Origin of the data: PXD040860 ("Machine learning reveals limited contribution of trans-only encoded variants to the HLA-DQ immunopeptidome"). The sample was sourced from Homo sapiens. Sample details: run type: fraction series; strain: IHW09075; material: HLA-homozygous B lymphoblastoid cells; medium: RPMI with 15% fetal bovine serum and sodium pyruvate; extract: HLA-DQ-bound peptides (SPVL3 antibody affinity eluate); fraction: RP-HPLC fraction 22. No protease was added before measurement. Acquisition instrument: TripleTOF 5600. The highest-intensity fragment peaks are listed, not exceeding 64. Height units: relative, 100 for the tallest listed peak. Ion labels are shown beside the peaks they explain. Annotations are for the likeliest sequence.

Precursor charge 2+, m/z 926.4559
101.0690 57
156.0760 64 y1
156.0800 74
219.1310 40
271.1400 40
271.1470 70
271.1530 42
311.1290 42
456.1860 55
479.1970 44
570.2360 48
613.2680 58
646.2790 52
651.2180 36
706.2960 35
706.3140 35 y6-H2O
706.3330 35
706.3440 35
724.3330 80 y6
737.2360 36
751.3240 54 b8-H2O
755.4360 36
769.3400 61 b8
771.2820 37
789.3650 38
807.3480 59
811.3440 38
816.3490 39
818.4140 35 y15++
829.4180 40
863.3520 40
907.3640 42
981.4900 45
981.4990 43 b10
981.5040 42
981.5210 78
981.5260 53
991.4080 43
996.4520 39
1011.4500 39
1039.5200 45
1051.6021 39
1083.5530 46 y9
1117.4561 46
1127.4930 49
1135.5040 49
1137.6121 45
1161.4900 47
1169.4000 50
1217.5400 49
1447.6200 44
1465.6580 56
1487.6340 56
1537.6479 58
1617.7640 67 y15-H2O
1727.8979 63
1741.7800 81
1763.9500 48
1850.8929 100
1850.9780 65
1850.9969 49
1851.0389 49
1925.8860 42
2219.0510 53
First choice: TDHGSTGILVFPNEDLH
P(correct): 90%
Runners-up: none in contention
Formula: C81H122N22O28; Calculated mass: 1850.8799 Da; Precursor mass error: +9.4 ppm; Share of listed intensity explained: 15%; Bonds covered: 5 of 16; Measured neutral mass: 1850.897 Da; Residues whose order the peaks leave open: T1-D2, H3-I8, L9-V10, P12-L16